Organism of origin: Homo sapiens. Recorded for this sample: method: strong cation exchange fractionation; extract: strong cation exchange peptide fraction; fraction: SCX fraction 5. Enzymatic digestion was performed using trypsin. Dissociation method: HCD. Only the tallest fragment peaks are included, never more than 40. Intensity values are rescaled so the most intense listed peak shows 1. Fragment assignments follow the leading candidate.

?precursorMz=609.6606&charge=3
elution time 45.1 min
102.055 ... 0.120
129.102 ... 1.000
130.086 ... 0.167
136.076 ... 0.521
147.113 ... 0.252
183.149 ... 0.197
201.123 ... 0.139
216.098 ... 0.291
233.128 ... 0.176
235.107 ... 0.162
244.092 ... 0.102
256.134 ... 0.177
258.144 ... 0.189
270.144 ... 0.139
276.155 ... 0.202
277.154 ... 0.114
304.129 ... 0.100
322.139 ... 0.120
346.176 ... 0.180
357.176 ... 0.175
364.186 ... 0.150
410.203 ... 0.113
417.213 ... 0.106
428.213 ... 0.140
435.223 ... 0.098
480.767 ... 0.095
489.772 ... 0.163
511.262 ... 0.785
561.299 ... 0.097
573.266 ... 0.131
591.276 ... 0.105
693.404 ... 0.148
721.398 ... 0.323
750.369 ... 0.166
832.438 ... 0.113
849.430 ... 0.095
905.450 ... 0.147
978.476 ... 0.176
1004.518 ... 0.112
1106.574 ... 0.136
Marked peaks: [(147.11, "y1 +K"), (276.16, "y2 +E"), (750.37, "y6"), (849.43, "y7 +V"), (978.48, "y8 +E"), (1106.57, "y9 +K"), (511.26, "b4"), (256.13, "b4++"), (721.40, "b6 +PI"), (489.77, "b8++ +KE"), (129.10, "y1-H2O"), (130.09, "y1-NH3"), (258.14, "y2-H2O"), (480.77, "b8-H2O++"), (693.40, "a6"), (102.06, "immonium E")]
Candidate sequences:
  REPQPIKEVTIMEEK (0.99)
Mods: none
Monoisotopic mass: 1825.9608 Da
Precursor error: -0.4 ppm
Backbone bonds with an ion: 7 of 14
Precursor neutral mass: 1825.960 Da
Order not shown by the fragments: R1-Q4, P5-I6, T10-E13